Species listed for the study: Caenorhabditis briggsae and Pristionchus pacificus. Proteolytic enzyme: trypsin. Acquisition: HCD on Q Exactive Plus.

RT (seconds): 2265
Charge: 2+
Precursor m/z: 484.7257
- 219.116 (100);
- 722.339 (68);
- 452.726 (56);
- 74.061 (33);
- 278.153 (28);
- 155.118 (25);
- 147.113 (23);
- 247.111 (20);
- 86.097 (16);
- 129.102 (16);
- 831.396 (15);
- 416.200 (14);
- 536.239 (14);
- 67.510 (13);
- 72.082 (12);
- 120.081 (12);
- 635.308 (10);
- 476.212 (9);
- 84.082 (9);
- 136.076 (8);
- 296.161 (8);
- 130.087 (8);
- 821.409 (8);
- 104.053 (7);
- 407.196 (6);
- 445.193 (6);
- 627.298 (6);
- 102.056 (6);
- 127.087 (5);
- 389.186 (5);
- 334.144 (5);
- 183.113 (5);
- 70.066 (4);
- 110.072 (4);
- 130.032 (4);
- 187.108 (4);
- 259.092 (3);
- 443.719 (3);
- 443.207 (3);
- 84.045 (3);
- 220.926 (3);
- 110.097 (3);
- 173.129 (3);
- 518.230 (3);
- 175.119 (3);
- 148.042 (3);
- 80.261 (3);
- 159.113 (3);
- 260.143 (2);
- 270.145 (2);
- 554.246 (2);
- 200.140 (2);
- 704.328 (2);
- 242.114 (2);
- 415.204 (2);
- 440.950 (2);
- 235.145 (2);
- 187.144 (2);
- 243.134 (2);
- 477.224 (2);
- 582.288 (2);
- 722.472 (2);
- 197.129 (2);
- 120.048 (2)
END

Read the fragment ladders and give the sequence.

The neutral mass of the precursor (m/z 484.7257, 2+) is 967.437 Da.

The y-ion series, read from the C-terminus, with a start of 19.018 (water plus a proton):
y1 147.113: +128.095 = K
y2 278.153: +131.040 = M
y3 407.196: +129.043 = E
y4 536.239: +129.043 = E
y5 635.308: +99.069 = V
y6 722.339: +87.031 = S
y7 821.409: +99.070 = V
Intact peptide (MH+) less the final y ion: 147.04 = M(+15.99)

b series (read from the N-terminus; start 1.007, a proton):
b2 247.111: +246.104 = perhaps M(+15.99) + V (order unknown)
b3 334.144: +87.033 = S

Result: M(ox)VSVEEMK, 967.435 Da (calculated).

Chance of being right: 99%
Labelled peaks: 72.082 = imm V, 84.045 = imm E-18, 84.082 = imm K-17, 102.056 = imm E, 104.053 = imm M, 120.048 = a_1, 129.102 = y_1-18, 130.087 = y_1-17, 147.113 = y_1, 159.113 = internal-VS-28, 183.113 = b_2-64, 187.108 = internal-VS, 219.116 = a_2, 247.111 = b_2, 259.092 = internal-EE, 260.143 = y_2-18, 270.145 = b_3-64, 278.153 = y_2, 334.144 = b_3, 389.186 = y_3-18, 407.196 = y_3, 415.204 = b_4-18, 445.193 = internal-SVEE, 452.726 = p-64^2, 476.212 = p-17^2, 518.230 = y_4-18, 536.239 = y_4, 627.298 = b_6-64, 635.308 = y_5, 704.328 = y_6-18, 722.339 = y_6, 821.409 = y_7